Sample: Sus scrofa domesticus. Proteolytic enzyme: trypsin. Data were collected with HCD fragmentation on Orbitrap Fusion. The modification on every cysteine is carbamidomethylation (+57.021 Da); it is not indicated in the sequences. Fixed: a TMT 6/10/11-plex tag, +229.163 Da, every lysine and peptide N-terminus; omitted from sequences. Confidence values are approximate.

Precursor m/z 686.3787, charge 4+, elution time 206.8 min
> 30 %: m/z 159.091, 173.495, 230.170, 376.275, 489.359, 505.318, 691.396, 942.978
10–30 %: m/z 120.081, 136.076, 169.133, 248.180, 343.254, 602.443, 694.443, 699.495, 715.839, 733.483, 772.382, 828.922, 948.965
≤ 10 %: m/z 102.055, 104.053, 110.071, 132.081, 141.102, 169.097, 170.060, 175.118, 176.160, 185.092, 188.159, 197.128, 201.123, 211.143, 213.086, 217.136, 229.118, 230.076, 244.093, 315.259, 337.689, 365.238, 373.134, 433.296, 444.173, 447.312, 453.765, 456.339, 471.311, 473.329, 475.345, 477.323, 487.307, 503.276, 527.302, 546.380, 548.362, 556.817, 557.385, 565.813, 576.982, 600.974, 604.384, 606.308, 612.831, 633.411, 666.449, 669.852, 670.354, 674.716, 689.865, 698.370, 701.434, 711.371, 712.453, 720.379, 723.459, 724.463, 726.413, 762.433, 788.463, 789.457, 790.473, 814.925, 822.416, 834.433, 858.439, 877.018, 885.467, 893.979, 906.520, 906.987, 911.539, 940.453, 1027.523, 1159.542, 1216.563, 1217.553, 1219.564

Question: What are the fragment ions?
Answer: 104.05 M immonium, 110.07 H immonium, 120.08 F immonium, 230.17 whole tag, 315.26 a1, 343.25 b1, 376.28 y1, 453.77 b6 2+, 456.34 b2, 489.36 y2, 527.30 b7 2+, 557.39 b3, 602.44 y3, 612.83 b9 2+, 666.45 a4, 669.85 b10 2+, 670.35 b10 2+ iso1, 694.44 b4, 711.37 b11-H2O 2+, 720.38 b11 2+, 733.48 y4, 834.43 b13 2+, 906.52 b6, 940.45 b15-NH3 2+, 948.97 b15 2+

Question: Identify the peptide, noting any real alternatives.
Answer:
1) IITHPN[+0.9840]FNGNTLDNDIMLIK - 95%